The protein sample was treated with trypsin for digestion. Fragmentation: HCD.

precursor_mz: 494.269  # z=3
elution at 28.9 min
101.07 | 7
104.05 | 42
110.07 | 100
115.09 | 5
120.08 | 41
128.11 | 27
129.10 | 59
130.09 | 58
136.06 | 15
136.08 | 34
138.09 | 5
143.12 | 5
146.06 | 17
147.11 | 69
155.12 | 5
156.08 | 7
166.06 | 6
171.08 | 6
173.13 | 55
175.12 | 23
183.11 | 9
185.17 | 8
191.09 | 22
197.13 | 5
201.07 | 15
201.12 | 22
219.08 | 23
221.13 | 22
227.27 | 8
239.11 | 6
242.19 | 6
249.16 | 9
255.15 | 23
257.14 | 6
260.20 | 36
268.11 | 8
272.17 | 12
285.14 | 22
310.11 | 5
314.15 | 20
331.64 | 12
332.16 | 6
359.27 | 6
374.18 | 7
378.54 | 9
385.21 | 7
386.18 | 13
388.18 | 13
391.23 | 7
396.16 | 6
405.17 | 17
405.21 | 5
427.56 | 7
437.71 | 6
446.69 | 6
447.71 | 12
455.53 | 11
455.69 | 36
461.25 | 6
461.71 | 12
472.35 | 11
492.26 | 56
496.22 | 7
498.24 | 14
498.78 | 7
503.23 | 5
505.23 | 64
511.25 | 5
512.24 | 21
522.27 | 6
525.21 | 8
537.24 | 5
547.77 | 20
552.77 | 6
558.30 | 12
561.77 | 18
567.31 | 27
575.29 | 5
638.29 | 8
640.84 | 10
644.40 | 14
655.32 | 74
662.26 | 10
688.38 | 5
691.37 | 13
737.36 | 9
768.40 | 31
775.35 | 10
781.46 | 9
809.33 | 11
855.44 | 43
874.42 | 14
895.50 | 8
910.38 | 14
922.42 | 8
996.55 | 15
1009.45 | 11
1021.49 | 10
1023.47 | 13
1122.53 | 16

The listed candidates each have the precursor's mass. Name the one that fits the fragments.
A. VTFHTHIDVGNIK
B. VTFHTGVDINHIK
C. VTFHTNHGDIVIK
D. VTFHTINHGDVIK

C, which is VTFHTNHGDIVIK.

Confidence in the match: near certain, 99%
Identified fragments: y(1) = 147.11, y(2) = 260.20, y(3) = 359.27, y(4) = 472.35, y(6) = 644.40, y(7) = 781.46, y(7)(2+) = 391.23, y(8) = 895.50, y(9) = 996.55, y(9)(2+) = 498.78, y(10)(2+) = 567.31, y(10)(3+) = 378.54, y(11)(2+) = 640.84, y(11)(3+) = 427.56, y(12)(2+) = 691.37, y(12)(3+) = 461.25, b(2) = 201.12, b(8)(2+) = 447.71, b(9) = 1009.45, b(9)(2+) = 505.23, b(10) = 1122.53, b(10)(2+) = 561.77, y(1)-H2O = 129.10, y(1)-NH3 = 130.09, y(2)-H2O = 242.19, y(10)-H2O(2+) = 558.30, b(2)-H2O = 183.11, b(9)-H2O(2+) = 496.22, b(10)-H2O(2+) = 552.77, a(2) = 173.13, int(HGD) = 310.11, int(GDIV) = 385.21, int(TFH) = 386.18, imm H = 110.07, imm F = 120.08